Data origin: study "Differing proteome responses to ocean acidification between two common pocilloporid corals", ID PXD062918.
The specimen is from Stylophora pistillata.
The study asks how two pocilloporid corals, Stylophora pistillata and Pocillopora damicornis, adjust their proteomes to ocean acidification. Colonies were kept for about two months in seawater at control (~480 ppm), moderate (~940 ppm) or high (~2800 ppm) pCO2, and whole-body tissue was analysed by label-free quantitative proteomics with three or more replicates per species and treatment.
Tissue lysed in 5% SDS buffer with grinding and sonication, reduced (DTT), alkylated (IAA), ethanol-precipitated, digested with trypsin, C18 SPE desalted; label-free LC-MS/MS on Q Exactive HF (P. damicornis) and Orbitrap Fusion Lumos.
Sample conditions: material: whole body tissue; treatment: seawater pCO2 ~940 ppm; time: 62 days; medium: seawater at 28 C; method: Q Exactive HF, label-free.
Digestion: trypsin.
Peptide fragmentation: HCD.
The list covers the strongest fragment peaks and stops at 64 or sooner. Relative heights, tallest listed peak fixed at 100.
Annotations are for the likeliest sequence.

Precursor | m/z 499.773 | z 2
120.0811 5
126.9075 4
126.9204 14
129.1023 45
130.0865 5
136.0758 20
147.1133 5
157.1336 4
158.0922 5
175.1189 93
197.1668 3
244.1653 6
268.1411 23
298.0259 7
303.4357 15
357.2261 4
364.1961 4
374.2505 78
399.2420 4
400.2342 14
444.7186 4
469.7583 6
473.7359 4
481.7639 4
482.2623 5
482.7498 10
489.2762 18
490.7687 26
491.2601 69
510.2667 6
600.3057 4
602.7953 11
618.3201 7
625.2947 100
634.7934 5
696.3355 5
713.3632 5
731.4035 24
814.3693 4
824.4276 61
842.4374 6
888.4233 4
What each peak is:
- y1 +R, 175.1189
- y3 +AK, 374.2505
- y4 +D, 489.2762
- y5 +E, 618.3201
- y6 +L, 731.4035
- b2 +[Gln->pyro-Glu]-QR, 268.1411
- b4 +LE, 510.2667
- b5 +D, 625.2947
- b6 +A, 696.3355
- b7 +K, 824.4276
- y1-NH3, 158.0922
- y3-NH3, 357.2261
- y5-H2O, 600.3057
- b3-NH3, 364.1961
- parent-H2O++, 490.7687
- parent-NH3++, 491.2601
ID: [Gln->pyro-Glu]-QRLEDAKR
Conf.: 0.99
Not ruled out: none close
Calculated monoisotopic mass: 997.5305 Da
Share of listed intensity explained: 71%
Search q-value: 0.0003
Species: Stylophora pistillata
Measured neutral mass: 997.531 Da
Order not shown by the fragments: Q1-R2